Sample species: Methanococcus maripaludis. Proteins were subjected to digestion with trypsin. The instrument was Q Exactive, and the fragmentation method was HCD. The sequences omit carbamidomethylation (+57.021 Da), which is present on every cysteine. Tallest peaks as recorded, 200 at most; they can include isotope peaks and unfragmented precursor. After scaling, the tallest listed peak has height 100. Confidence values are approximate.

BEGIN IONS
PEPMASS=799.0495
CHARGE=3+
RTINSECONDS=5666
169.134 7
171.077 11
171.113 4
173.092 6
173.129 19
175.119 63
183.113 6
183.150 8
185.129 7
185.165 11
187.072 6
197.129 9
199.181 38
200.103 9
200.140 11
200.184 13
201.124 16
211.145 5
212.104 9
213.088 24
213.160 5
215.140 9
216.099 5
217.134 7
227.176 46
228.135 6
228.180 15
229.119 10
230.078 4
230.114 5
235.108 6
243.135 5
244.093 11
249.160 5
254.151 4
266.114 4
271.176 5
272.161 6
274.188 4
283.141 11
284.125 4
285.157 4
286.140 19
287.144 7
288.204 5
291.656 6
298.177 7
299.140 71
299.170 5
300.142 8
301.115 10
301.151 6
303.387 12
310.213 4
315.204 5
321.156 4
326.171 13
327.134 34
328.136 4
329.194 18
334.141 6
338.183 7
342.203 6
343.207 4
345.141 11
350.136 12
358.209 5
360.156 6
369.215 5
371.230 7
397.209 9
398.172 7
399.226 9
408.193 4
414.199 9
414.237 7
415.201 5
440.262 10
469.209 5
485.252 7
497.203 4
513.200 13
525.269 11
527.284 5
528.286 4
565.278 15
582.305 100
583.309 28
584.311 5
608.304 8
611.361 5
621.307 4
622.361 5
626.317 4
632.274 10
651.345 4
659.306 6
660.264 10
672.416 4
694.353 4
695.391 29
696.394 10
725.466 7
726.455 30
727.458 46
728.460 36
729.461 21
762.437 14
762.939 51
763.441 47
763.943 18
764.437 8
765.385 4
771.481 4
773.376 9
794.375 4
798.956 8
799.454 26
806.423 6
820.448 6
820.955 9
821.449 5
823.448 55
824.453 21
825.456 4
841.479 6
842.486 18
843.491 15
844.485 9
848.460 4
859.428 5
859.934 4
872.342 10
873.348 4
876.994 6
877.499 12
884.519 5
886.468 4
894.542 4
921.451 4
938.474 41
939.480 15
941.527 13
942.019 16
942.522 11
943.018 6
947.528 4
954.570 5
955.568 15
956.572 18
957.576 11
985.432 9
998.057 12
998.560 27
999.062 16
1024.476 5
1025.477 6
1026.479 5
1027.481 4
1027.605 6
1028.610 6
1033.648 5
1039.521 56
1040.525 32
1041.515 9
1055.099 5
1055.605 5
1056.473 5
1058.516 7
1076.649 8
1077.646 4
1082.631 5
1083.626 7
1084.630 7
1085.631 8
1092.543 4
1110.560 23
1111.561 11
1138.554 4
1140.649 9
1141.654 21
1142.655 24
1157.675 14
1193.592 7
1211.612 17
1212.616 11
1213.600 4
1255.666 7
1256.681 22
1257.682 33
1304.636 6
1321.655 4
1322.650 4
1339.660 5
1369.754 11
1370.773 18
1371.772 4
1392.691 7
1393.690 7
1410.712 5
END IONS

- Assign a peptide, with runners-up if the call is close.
  YYADFPDIAQTATN(deam)QIPFYR
P(correct): 98%

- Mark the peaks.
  {"175.119": "y1+", "283.141": "y4-NH3++", "291.656": "y4++", "299.140": "a2+", "300.142": "a2+ M+1", "301.151": "AQT internal", "321.156": "y2-NH3+", "326.171": "PDI internal", "327.134": "b2+", "328.136": "b2+ M+1", "334.141": "ADF internal", "338.183": "y2+", "345.141": "TN(deam)Q internal", "350.136": "YAD internal", "360.156": "DFP internal", "397.209": "PDIA internal", "398.172": "b3+", "408.193": "PFY internal", "414.237": "IAQT internal", "485.252": "y3+", "497.203": "YADF internal", "513.200": "b4+", "525.269": "PDIAQ internal", "565.278": "y4-NH3+", "582.305": "y4+", "583.309": "y4+ M+1", "584.311": "y4+ M+2", "626.317": "PDIAQT internal", "632.274": "a5+", "660.264": "b5+", "695.391": "y5+", "696.394": "y5+ M+1", "806.423": "y6-NH3+", "823.448": "y6+", "824.453": "y6+ M+1", "825.456": "y6+ M+2", "859.428": "y15-H2O++", "859.934": "y15-H2O++ M+1", "872.342": "b7+", "873.348": "b7+ M+1", "921.451": "y7-NH3+", "938.474": "y7+", "939.480": "y7+ M+1", "985.432": "b8+", "1039.521": "y8+", "1040.525": "y8+ M+1", "1056.473": "b9+", "1092.543": "y9-H2O+", "1110.560": "y9+", "1111.561": "y9+ M+1", "1193.592": "y10-H2O+", "1211.612": "y10+", "1212.616": "y10+ M+1", "1321.655": "y11-H2O+", "1322.650": "y11-NH3+", "1339.660": "y11+", "1392.691": "y12-H2O+", "1393.690": "y12-H2O+ M+1", "1410.712": "y12+"}

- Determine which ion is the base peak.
  The identity of the m/z 582.305 peak is y4+: the last 4 residues (PFYR), charge 1+.

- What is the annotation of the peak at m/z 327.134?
  The peak at m/z 327.134 belongs to b2+, i.e. the first 2 residues (YY), charge 1+.

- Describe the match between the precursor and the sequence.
  Theoretical m/z 799.0462; mass error +4.1 ppm.

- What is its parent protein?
  Coenzyme F420 hydrogenase subunit alpha (fruA, A0A2L1CBU4), residues 242 to 261; the same sequence is also encoded elsewhere (other genes: 5).